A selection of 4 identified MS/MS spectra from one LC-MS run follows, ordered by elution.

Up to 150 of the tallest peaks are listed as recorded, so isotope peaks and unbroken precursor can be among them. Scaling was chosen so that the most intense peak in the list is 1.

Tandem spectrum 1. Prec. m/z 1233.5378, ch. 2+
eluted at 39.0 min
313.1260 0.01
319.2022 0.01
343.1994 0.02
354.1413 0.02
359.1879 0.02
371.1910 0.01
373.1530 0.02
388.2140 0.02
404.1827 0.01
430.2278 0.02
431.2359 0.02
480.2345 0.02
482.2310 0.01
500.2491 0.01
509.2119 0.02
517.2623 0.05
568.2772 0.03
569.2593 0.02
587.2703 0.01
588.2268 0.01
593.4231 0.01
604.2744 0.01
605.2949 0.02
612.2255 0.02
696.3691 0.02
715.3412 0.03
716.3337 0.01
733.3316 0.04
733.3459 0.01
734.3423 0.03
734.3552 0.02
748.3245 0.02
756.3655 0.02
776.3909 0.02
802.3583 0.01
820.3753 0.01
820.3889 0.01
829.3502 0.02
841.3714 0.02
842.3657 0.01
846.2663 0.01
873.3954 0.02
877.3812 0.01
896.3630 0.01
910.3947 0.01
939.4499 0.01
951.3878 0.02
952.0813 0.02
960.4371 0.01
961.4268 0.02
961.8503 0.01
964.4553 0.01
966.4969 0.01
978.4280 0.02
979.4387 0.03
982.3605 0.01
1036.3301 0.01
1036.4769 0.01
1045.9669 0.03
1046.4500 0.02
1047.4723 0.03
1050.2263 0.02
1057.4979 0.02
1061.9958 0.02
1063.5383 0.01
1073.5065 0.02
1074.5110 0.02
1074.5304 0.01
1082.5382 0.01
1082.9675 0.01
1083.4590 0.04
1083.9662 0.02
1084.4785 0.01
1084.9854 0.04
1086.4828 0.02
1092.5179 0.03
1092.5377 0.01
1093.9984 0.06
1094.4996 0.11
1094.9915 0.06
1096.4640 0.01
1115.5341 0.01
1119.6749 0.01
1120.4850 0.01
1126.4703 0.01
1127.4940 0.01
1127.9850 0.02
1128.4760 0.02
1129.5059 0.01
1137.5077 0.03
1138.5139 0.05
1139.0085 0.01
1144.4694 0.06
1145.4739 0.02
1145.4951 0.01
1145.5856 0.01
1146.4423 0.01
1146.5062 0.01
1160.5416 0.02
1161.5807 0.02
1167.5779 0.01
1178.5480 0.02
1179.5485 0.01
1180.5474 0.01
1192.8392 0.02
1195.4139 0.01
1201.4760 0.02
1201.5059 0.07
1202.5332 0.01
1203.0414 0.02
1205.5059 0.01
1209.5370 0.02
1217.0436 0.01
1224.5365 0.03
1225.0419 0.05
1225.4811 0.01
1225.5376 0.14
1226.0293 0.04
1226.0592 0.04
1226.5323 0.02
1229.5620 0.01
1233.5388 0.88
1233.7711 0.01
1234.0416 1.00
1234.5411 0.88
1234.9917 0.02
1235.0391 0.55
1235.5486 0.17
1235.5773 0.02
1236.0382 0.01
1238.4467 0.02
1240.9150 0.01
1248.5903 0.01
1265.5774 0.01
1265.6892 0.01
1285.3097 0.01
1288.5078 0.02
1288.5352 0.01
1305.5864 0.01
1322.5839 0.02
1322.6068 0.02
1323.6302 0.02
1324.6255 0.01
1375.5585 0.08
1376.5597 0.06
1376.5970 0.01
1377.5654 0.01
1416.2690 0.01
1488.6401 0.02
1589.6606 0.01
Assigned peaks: internal SGTL = 359.1879; b4 = 430.2278; b5 = 517.2623; b6-17 = 587.2703; b7 = 733.3316; b8-18 = 802.3583; b8 = 820.3753; y7-64 = 829.3502; b9 = 877.3812; b10-18 = 960.4371; b10 = 978.4280; b11-18 = 1073.5065; b11-18 13C = 1074.5110; y21^2 = 1082.9675; b22-18^2 = 1084.9854; b22^2 = 1093.9984; b22^2 13C = 1094.4996; y22^2 = 1126.4703; b23^2 = 1137.5077; y10 = 1144.4694; y10 13C = 1145.4739; b12-18 = 1160.5416; b12 = 1178.5480; b12 13C = 1179.5485; b12 13C2 = 1180.5474; y11 = 1201.5059; p-18^2 = 1224.5365; p-17^2 = 1225.0419; p-17^2 13C = 1225.5376; p-17^2 13C2 = 1226.0293; p-17^2 13C3 = 1226.5323; p^2 = 1233.5388; p^2 13C = 1234.0416; p^2 13C2 = 1234.5411; p^2 13C3 = 1235.0391; b13 = 1265.5774; y12 = 1288.5078; b14-17 = 1305.5864; b14 = 1322.6068; y13 = 1375.5585; y13 13C = 1376.5597; y13 13C2 = 1377.5654; y14 = 1488.6401; y15 = 1589.6606
Assignment: TLSQSSESGTLSSGPPGHTM(+15.99)EVSC(+71.04), 99%

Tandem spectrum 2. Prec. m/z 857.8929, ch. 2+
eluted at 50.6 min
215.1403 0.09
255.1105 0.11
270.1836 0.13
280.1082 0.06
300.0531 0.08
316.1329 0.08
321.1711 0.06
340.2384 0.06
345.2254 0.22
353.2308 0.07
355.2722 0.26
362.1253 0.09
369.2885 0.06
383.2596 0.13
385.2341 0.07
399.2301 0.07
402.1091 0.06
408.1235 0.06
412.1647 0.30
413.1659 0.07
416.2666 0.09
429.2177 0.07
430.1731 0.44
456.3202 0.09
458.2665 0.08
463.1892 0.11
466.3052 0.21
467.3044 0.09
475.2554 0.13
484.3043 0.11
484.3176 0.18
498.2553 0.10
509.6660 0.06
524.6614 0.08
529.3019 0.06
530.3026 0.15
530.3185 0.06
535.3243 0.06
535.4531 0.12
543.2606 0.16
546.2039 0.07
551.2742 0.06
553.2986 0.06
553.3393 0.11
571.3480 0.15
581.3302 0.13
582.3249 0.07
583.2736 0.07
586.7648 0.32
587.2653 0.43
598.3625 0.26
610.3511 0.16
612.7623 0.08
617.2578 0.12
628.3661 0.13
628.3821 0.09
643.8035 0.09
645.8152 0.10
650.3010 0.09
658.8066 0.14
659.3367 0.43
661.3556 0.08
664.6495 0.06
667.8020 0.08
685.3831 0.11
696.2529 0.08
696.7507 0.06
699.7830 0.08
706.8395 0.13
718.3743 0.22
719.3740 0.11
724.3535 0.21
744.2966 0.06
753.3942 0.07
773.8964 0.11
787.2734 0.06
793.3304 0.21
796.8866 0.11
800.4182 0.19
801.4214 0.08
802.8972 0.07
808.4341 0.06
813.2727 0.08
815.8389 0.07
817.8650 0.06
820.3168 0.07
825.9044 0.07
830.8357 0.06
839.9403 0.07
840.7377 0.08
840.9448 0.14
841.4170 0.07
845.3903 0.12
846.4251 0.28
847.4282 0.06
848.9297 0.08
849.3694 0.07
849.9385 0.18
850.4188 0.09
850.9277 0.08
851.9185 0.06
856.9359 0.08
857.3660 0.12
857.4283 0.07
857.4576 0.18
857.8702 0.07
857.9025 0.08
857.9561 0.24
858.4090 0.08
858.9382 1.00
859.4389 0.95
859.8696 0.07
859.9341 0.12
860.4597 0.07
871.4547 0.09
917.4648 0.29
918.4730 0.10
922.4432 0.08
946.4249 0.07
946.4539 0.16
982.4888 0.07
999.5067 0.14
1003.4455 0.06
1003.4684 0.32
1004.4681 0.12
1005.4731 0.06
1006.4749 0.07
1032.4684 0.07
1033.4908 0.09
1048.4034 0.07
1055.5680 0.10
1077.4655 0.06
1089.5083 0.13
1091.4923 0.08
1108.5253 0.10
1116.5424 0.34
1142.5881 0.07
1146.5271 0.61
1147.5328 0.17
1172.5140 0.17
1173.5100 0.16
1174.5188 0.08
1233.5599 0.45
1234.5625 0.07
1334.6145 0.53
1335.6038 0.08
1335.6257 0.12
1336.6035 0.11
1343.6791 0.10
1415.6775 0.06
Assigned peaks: b2 = 316.1329; b3-18 = 412.1647; b3-18 13C = 413.1659; b3 = 430.1731; b4 = 543.2606; y10^2 = 586.7648; y10^2 13C = 587.2653; y6 = 793.3304; p-17^2 = 849.3694; b8 = 922.4432; y10-64 = 1108.5253; y10 = 1172.5140; y10 13C = 1173.5100; y10 13C2 = 1174.5188
Assignment: EWNLPPNAPAC(+71.04)M(+15.99)ER, 90%

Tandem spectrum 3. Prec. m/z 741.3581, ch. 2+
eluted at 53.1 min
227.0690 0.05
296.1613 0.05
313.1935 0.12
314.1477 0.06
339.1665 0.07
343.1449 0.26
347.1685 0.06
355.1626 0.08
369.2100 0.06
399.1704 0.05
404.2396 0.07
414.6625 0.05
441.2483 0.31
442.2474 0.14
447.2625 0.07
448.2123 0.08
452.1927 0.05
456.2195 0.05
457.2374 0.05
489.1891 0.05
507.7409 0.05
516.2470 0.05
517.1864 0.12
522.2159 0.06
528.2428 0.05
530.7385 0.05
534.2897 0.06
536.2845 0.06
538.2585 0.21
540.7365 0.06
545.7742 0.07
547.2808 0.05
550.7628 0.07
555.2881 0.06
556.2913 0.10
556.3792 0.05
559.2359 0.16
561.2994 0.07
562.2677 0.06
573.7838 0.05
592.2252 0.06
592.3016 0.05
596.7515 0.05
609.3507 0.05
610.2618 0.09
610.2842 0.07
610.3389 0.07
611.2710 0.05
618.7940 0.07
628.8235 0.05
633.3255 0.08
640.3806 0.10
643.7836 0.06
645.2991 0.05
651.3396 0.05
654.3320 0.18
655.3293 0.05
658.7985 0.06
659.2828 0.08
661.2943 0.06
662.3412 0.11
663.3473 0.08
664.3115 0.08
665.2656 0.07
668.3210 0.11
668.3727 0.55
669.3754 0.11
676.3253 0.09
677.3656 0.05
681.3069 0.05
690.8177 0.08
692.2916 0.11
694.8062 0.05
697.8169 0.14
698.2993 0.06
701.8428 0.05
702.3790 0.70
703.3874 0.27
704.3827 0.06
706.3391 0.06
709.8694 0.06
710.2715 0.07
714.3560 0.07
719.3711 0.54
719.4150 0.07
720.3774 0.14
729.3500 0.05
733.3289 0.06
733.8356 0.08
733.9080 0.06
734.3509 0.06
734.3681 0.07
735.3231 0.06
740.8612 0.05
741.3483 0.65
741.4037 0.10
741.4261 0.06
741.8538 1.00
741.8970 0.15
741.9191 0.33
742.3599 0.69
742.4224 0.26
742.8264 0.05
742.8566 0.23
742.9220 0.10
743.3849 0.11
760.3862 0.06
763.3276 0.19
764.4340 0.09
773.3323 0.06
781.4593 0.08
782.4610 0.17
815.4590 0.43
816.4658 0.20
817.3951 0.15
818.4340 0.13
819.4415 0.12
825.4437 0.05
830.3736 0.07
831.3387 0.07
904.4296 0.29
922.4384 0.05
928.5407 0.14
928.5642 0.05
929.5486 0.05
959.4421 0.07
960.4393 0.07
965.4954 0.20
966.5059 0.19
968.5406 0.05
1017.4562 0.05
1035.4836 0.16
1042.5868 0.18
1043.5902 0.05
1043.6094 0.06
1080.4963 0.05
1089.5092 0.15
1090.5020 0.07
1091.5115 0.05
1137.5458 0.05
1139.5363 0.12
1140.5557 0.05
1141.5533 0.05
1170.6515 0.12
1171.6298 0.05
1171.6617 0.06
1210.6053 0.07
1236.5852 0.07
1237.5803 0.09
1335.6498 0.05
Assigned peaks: b3 = 343.1449; y3 = 347.1685; y4 = 448.2123; b4 = 517.1864; y5 = 561.2994; y12^2 = 654.3320; y6 = 662.3412; y6 13C = 663.3473; y7 = 719.3711; y7 13C = 720.3774; p^2 = 741.3483; p^2 13C = 741.8538; p^2 13C2 = 742.3599; p^2 13C3 = 742.8566; b6 = 763.3276; y8 = 818.4340; y8 13C = 819.4415; y9 = 965.4954; y9 13C = 966.5059; y10 = 1139.5363; y11 = 1210.6053
Assignment: C(+71.04)PAC(+71.04)FVGTITGDR, 90%

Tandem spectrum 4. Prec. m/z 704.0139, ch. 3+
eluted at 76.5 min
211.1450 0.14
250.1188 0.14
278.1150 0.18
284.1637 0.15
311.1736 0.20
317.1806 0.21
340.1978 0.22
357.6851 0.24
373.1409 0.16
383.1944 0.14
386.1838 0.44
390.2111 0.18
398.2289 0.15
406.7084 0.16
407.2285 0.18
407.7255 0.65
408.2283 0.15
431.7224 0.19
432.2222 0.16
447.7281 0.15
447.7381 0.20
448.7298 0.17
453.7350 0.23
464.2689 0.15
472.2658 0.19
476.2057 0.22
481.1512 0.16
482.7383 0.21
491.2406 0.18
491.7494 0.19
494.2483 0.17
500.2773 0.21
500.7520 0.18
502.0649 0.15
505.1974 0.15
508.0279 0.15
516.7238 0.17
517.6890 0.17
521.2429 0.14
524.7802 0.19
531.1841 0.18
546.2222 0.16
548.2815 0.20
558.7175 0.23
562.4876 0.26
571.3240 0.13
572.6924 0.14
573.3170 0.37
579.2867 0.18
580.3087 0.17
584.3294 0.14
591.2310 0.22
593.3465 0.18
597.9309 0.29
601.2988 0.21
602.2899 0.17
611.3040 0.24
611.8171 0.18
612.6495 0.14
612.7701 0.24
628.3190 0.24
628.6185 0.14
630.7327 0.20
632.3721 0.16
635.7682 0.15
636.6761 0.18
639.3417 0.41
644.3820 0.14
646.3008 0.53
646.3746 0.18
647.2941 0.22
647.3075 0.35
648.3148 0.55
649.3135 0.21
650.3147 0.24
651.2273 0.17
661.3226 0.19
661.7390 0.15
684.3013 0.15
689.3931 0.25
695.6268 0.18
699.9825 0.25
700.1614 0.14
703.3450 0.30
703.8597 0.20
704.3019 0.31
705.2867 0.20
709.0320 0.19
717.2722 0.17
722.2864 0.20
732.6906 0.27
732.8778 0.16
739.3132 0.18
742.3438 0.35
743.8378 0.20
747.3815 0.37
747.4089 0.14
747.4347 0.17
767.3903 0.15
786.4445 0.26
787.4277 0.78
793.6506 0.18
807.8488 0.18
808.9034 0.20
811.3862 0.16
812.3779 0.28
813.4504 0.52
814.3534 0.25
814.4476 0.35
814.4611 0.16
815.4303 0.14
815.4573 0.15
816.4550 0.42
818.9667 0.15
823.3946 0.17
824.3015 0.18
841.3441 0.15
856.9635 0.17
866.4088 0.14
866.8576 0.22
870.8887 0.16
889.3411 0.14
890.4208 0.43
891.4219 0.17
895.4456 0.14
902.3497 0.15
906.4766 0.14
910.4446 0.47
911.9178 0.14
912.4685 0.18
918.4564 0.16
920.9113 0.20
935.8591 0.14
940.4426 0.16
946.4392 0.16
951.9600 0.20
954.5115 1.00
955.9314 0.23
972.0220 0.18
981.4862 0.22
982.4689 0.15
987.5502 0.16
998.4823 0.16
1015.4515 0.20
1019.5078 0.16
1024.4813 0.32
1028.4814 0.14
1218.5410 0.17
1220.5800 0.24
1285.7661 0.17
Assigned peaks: b3 = 386.1838; b8^2 = 494.2483; y10-17^2 = 602.2899; b5 = 646.3008; b5 13C = 647.3075; y5 = 648.3148; y5 13C = 649.3135; y12^2 = 732.8778; y6 = 747.3815; b7 = 890.4208; b7 13C = 891.4219; y7 = 910.4446; b15^2 = 911.9178; y8 = 1024.4813
Assignment: THFLM(+15.99)PFPVNYVGEC(+71.04)IR, 90%

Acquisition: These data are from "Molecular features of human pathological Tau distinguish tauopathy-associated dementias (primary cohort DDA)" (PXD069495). The origin of the sample is Homo sapiens. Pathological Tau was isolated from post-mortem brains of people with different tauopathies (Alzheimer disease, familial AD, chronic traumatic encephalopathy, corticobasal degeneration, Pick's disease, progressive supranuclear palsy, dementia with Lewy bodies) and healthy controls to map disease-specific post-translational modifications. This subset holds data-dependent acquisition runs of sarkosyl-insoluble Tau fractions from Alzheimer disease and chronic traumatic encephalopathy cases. The protease used was trypsin. These spectra were measured on timsTOF Pro.